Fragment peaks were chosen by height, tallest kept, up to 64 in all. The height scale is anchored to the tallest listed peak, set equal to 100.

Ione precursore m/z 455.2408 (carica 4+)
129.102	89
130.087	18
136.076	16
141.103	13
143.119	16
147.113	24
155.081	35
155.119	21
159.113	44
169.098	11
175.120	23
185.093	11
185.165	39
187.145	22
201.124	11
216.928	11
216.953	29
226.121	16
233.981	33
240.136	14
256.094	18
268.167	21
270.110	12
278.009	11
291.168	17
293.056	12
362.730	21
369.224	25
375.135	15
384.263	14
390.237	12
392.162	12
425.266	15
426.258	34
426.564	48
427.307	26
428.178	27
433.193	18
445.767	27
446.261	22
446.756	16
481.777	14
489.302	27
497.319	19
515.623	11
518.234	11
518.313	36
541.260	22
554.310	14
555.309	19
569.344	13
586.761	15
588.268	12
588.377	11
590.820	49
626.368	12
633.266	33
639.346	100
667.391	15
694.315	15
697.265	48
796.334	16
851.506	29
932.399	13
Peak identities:
y1: 175.120
b3-18: 256.094
int PGL: 268.167
int DPG: 270.110
y3: 369.224
y7^2: 426.258
y11^3: 426.564
b5: 428.178
y8-18^2: 481.777
y4: 497.319
y14^3: 515.623
b6: 541.260
y9^2: 555.309
y10^2: 590.820
y5: 626.368
y11^2: 639.346
y7: 851.506
Possible peptides:
#1 ASDPGLPAEEPKEKPPR (prob. 0.99)
Modified residues: none; Monoisotopic mass: 1816.9319 Da; Mass error: +1.2 ppm; Intensity explained: 33%; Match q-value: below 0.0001; From protein: Multifunctional protein CAD (Cad, B2RQC6); Residues: 1858-1874; Neutral mass: 1816.934 Da; Order not fixed by the main ion series: A1-D3, P4-G5, P11-K12

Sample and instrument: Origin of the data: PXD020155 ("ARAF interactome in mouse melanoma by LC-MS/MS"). Sample organism: Mus musculus. Experimental condition: strain: NRAS-mutated mouse melanoma cells; material: cultured melanoma cells; medium: HAM F-12 with 10% fetal bovine serum; extract: anti-ARAF immunoprecipitation, on-bead tryptic digest. Digestion protease: trypsin. Data were collected with HCD fragmentation on Q Exactive HF-X.